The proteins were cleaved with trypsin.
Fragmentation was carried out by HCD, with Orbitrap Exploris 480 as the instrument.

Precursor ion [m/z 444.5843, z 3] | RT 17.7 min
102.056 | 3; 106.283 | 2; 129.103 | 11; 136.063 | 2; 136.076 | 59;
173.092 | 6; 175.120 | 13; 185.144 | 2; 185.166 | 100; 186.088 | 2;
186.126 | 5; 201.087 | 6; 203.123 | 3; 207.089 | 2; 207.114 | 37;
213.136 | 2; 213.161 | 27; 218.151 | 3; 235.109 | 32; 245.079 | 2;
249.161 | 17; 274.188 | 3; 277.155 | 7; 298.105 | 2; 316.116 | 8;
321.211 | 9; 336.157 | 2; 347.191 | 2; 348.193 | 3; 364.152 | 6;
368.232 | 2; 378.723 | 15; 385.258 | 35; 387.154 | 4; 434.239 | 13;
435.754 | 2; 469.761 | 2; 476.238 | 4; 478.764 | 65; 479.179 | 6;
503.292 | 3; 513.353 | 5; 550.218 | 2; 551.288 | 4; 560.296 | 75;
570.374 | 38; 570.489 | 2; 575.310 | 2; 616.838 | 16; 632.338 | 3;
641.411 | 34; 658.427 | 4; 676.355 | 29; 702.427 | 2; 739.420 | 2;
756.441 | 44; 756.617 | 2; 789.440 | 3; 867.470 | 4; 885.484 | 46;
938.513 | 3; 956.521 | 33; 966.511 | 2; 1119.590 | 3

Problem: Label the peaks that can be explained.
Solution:
y1 +R: 175.120
y3 +PL: 385.258
y4 +K: 513.353
y5 +G: 570.374
y6 +A: 641.411
y6^2: 321.211
y7 +D: 756.441
y7^2: 378.723
y8 +E: 885.484
y9 +A: 956.521
y9^2: 478.764
y10 +Y: 1119.590
y10^2: 560.296
y11^2 +L: 616.838
b2 +VL: 213.161
y3-NH3: 368.232
y7-NH3: 739.420
y8-H2O: 867.470
y8-H2O^2: 434.239
y9-H2O: 938.513
y9-H2O^2: 469.761
y10-H2O^2: 551.288
a2: 185.166
internal-AE-CO: 173.092
internal-GK: 186.126
internal-AE: 201.087
internal-YA-CO: 207.114
internal-YA: 235.109
internal-ED: 245.079
internal-LY-CO: 249.161
internal-LY: 277.155
internal-AED-H2O: 298.105
internal-AED: 316.116
internal-LYA: 348.193
internal-YAE: 364.152
internal-AEDA: 387.154
internal-YAED: 479.179
imm E: 102.056
imm Y: 136.076

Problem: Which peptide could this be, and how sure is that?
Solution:
- VLYAEDAGKPLR [0.99]

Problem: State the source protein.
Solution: NADH:ubiquinone oxidoreductase (C3Y92_00840, A0A4V0YQC9, Solidesulfovibrio carbinolicus), residues 536 to 547.

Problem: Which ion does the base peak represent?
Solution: Ion a2 is the peak at m/z 185.166: the first 2 residues (VL), charge 1+, minus CO.

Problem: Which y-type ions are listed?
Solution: y1, y3, y4, y5, y6, y7, y8, y9, y10 and y11.